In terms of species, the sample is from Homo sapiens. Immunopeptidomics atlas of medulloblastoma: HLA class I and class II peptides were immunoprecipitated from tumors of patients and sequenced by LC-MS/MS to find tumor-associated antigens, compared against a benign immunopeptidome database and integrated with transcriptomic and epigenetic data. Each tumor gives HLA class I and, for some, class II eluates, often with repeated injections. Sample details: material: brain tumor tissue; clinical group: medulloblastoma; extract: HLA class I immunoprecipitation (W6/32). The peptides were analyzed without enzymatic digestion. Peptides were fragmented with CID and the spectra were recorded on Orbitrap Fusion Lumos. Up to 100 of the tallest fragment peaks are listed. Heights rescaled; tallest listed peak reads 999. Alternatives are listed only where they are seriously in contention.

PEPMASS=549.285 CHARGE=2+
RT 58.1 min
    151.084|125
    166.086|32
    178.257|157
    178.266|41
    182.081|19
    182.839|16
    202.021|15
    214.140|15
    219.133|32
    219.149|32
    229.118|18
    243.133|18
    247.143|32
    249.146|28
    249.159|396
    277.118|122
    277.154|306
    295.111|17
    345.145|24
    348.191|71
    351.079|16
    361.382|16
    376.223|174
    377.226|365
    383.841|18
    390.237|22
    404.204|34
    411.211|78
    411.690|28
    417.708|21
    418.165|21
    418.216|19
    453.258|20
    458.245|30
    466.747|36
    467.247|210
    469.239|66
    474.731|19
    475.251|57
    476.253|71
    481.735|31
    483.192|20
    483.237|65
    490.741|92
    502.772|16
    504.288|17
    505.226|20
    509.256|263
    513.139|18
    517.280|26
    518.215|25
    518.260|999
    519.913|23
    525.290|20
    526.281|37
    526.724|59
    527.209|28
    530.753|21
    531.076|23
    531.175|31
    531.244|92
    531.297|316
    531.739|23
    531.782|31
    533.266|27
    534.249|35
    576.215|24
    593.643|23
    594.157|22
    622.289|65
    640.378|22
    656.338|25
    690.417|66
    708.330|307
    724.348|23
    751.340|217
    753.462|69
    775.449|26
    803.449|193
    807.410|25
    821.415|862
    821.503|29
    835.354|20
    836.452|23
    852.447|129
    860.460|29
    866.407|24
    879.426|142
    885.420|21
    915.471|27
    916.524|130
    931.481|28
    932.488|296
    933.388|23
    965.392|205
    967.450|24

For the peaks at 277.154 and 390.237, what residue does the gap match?
The gap equals 113.083 and corresponds to leucine or isoleucine (L/I), which has a residue mass of 113.084.

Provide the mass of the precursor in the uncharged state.
M = (m/z − 1.00728) × 2 = 1096.555 Da.

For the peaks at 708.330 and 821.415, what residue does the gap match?
The gap is 113.085, which matches leucine or isoleucine (L/I), residue mass 113.084.

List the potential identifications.
  LYLGRAEEF (prob. 0.95)

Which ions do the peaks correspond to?
166.086 y1, 708.330 y6, 821.415 y7, 411.211 y7 2+, 277.154 b2, 390.237 b3, 932.488 b8, 466.747 b8 2+, 277.118 y2-H2O, 967.450 y8-NH3, 249.159 a2

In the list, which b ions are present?
b2, b3 and b8.

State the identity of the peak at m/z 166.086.
Peak m/z 166.086 -> y1: the last residue (F), charge 1+.

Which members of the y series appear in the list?
y1, y6 and y7.

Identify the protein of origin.
Chondroitin sulfate glucuronyltransferase (CHPF2, Q9P2E5), residues 205 to 213.